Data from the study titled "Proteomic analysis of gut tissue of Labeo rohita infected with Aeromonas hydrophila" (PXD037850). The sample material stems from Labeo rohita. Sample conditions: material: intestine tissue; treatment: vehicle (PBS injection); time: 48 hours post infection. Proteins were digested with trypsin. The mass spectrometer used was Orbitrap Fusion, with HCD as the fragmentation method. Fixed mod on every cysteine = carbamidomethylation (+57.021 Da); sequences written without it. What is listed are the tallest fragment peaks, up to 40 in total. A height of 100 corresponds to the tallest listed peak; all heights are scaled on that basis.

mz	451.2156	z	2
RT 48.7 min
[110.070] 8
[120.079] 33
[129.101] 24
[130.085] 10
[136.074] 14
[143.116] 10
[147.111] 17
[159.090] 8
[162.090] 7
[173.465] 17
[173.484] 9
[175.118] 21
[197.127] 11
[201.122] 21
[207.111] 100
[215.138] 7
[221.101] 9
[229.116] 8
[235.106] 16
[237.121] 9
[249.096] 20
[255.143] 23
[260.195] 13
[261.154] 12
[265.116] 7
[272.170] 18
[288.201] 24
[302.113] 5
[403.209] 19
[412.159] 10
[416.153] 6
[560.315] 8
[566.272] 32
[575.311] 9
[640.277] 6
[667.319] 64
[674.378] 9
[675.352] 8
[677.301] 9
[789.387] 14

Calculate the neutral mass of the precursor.
It comes to 900.417 Da, via (m/z − 1.00728) × 2.

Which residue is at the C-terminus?
Arginine, R.

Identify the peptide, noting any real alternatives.
SFTYMPR (99%)

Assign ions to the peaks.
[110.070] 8 none
[120.079] 33 immonium F
[129.101] 24 none
[130.085] 10 none
[136.074] 14 immonium Y
[143.116] 10 none
[147.111] 17 none
[159.090] 8 none
[162.090] 7 none
[173.465] 17 none
[173.484] 9 none
[175.118] 21 y1
[197.127] 11 none
[201.122] 21 none
[207.111] 100 a2
[215.138] 7 none
[221.101] 9 none
[229.116] 8 none
[235.106] 16 b2
[237.121] 9 TY-CO internal
[249.096] 20 none
[255.143] 23 y2-NH3
[260.195] 13 none
[261.154] 12 none
[265.116] 7 TY internal
[272.170] 18 y2
[288.201] 24 none
[302.113] 5 none
[403.209] 19 y3
[412.159] 10 none
[416.153] 6 none
[560.315] 8 none
[566.272] 32 y4
[575.311] 9 none
[640.277] 6 none
[667.319] 64 y5
[674.378] 9 none
[675.352] 8 none
[677.301] 9 none
[789.387] 14 none

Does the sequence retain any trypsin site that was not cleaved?
No site was missed.